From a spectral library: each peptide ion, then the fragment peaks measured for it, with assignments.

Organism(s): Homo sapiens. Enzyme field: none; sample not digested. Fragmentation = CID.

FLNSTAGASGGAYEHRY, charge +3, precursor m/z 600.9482
1754.632   32
1656.478   31
1560.930   21
1497.578   25
1255.247   22
1095.487   20
1029.157   20
947.976   23
915.873   29
833.377   34
827.866   33
827.377   46 <y_16++>
770.844   999 <y_15++>
762.337   181 <y_15-NH3++>
761.838   97 <y_15-H2O++>
753.327   52
752.199   19
714.323   200 <y_14++ isotope>
713.821   192 <y_14++>
695.810   33
671.322   19
670.802   66
670.310   100 <y_13++>
634.318   29 <b_6+>
619.780   170 <y_12++>
592.687   36
591.367   23
589.276   79
588.938   46
584.262   141 <y_11++>
582.364   287
577.650   19
563.278   31 <b_5+>
558.363   32
556.225   22
555.748   20 <y_10++>
555.586   28
545.271   43 <b_5-H2O+>
536.244   56
527.242   21
515.328   84
497.310   33
476.710   19 <y_8++>
424.976   17
398.197   54
375.200   65 <b_3+>
331.692   19
329.203   18
327.321   17
300.516   17
261.157   71 <b_2+>
233.165   153 <a_2+>
232.734   18
224.443   16
209.670   16
161.729   14
Certainty: near certain, 99%

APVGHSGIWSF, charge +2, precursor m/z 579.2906
1077.472   41
1010.492   38
992.508   107 <b_10+>
989.494   75 <y_9+>
905.466   467 <b_9+>
891.417   59
831.977   40
719.386   374 <b_8+>
684.901   41
642.853   43
570.364   999
570.281   293 <prec-H2O++>
569.863   314
561.281   62
560.855   41
556.286   55
550.989   55
543.769   86 <y_10++>
536.783   79
536.339   39
536.274   61
532.260   37
528.094   35
527.838   116
505.755   80
496.748   340 <b_10++>
487.747   255 <b_10-H2O++>
483.250   67
482.758   148
474.738   65
462.251   52 <b_5+>
453.238   43 <b_9++>
451.293   39
442.782   37
439.734   35
439.194   136 <y_3+>
423.763   33
422.168   37
417.717   83
380.678   35
321.793   31
308.763   32
307.084   36
274.118   68 <internal WS>
253.118   215 <y_2+>
249.657   33
239.197   30
213.427   31
173.232   29
150.534   30
Certainty: near certain, 99%